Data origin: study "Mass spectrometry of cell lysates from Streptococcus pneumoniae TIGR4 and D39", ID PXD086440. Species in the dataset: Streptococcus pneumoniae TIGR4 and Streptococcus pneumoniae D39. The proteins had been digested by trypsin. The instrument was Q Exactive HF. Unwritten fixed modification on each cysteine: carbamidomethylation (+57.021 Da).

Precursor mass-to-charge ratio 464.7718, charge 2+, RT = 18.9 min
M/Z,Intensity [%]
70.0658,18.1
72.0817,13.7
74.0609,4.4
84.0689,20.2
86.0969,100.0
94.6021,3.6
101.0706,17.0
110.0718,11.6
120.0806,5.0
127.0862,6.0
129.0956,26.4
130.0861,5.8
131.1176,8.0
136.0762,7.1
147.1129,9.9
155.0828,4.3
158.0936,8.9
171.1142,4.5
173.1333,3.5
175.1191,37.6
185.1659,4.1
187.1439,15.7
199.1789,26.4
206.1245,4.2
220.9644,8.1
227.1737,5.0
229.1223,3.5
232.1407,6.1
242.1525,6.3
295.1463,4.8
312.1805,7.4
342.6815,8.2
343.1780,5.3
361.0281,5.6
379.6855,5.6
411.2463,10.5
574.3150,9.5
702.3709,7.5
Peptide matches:
#1 LLQYVHR [99%]
Chemical formula: C43H69N13O10 | Theoretical neutral mass: 927.5290 Da | Precursor mass error: +0.0 ppm | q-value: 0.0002 | From protein: DNA mismatch repair protein MutS (mutS, Q04I96) | Taxon: Streptococcus pneumoniae
Peak identities:
  86.0969 immonium L/I
  175.1191 y1
  199.1789 a2
  101.0706 immonium Q
  72.0817 immonium V
  110.0718 immonium H
  411.2463 y3
  574.3150 y4
  158.0936 y1-17
  702.3709 y5
  312.1805 y2
  136.0762 immonium Y
  242.1525 LQ internal
  343.1780 y5-17(2+)
  227.1737 b2
  295.1463 y2-17